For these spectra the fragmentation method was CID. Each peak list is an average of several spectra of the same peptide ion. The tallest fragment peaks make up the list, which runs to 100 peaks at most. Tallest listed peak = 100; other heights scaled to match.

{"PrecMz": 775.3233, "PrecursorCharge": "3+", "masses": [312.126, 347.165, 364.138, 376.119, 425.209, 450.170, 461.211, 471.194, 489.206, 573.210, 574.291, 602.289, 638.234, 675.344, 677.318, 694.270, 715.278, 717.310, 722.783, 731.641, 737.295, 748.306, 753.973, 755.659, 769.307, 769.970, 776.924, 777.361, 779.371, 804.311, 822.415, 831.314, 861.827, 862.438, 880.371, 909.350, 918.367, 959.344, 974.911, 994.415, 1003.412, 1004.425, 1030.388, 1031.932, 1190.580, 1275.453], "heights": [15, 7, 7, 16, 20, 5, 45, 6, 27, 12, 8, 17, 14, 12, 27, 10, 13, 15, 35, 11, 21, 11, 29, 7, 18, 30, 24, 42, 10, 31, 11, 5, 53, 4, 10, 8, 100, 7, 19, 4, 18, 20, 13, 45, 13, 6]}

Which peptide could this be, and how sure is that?
GGM(ox)GGILDYGIEDAEDGHAC(cam)DR, 99%

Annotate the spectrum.
y3: 450.17
y6: 715.28
y8: 959.34
y9: 1030.39
y10^2: 573.21
y12^2: 694.27
y13^2: 722.78
y14^2: 804.31
y15^2: 861.83
y16^2: 918.37
y17^2: 974.91
y18^2: 1003.41
y19^2: 1031.93
y20^3: 737.30
b5: 376.12
b6: 489.21
b7: 602.29
b8: 717.31
b9: 880.37
y16-H2O^2: 909.35
y18-H2O^2: 994.42
b5-CH4SO: 312.13
b6-CH4SO: 425.21
b6-H2O: 471.19
a6: 461.21
a7: 574.29
precursor-CH4SO^3: 753.97
precursor-H2O^3: 769.31